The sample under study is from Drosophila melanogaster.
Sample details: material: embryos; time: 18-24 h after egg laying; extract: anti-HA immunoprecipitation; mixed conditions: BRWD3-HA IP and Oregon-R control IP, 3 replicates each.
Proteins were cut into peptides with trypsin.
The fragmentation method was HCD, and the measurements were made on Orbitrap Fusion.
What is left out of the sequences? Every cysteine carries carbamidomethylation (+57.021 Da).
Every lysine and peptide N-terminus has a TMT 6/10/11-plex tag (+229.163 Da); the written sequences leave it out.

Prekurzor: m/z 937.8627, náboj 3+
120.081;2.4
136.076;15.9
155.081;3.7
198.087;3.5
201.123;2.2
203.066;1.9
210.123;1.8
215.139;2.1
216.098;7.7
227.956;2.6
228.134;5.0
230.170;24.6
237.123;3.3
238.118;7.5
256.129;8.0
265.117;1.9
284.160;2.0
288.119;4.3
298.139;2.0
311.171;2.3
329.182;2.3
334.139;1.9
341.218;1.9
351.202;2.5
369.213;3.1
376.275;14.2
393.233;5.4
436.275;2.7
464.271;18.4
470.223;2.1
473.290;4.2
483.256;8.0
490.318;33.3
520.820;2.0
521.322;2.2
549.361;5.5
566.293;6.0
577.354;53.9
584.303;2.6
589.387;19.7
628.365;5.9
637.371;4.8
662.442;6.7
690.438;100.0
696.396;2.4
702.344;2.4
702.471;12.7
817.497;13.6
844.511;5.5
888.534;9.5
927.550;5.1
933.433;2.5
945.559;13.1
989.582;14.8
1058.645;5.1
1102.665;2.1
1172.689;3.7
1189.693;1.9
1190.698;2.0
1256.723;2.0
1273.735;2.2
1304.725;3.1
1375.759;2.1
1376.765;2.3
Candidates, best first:
#1 YALIPGTLNTYADSLTADLVNK (prob. 90%)
Modified residues: only the fixed ones | Formula: C122[13C]8H209N27[15N]2O39 | Calculated monoisotopic mass: 2810.5472 Da | Precursor mass error: +6.8 ppm | Matched intensity: 91% | Backbone bonds with an ion: 20 of 21 | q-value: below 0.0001 | Protein: Glucosidase II subunit alpha (GCS2alpha, Q7KMM4) | Protein positions: 48-69 | Species: Drosophila melanogaster | Stretches of unproven order: P5-G6
Peak labels:
120.081;2.4 (unassigned)
136.076;15.9 (immonium Y)
155.081;3.7 (internal PG)
198.087;3.5 (internal NT-H2O)
201.123;2.2 (internal SL)
203.066;1.9 (internal DS)
210.123;1.8 (unassigned)
215.139;2.1 (internal TL)
216.098;7.7 (internal NT)
227.956;2.6 (unassigned)
228.134;5.0 (internal LN)
230.170;24.6 (tag ion)
237.123;3.3 (internal TY-CO)
238.118;7.5 (internal PGT-H2O)
256.129;8.0 (internal PGT)
265.117;1.9 (internal TY)
284.160;2.0 (unassigned)
288.119;4.3 (internal TAD)
298.139;2.0 (unassigned)
311.171;2.3 (internal TLN-H2O)
329.182;2.3 (internal TLN)
334.139;1.9 (unassigned)
341.218;1.9 (unassigned)
351.202;2.5 (unassigned)
369.213;3.1 (internal IPGT)
376.275;14.2 (y1)
393.233;5.4 (b1)
436.275;2.7 (a2)
464.271;18.4 (b2)
470.223;2.1 (unassigned)
473.290;4.2 (y2-NH3)
483.256;8.0 (internal PGTLN)
490.318;33.3 (y2)
520.820;2.0 (unassigned)
521.322;2.2 (unassigned)
549.361;5.5 (a3)
566.293;6.0 (unassigned)
577.354;53.9 (b3)
584.303;2.6 (internal PGTLNT)
589.387;19.7 (y3)
628.365;5.9 (unassigned)
637.371;4.8 (unassigned)
662.442;6.7 (a4)
690.438;100.0 (b4)
696.396;2.4 (unassigned)
702.344;2.4 (unassigned)
702.471;12.7 (y4)
817.497;13.6 (y5)
844.511;5.5 (b6)
888.534;9.5 (y6)
927.550;5.1 (b7-H2O)
933.433;2.5 (unassigned)
945.559;13.1 (b7)
989.582;14.8 (y7)
1058.645;5.1 (b8)
1102.665;2.1 (y8)
1172.689;3.7 (b9)
1189.693;1.9 (y9)
1190.698;2.0 (y9 M+1)
1256.723;2.0 (unassigned)
1273.735;2.2 (b10)
1304.725;3.1 (y10)
1375.759;2.1 (y11)
1376.765;2.3 (y11 M+1)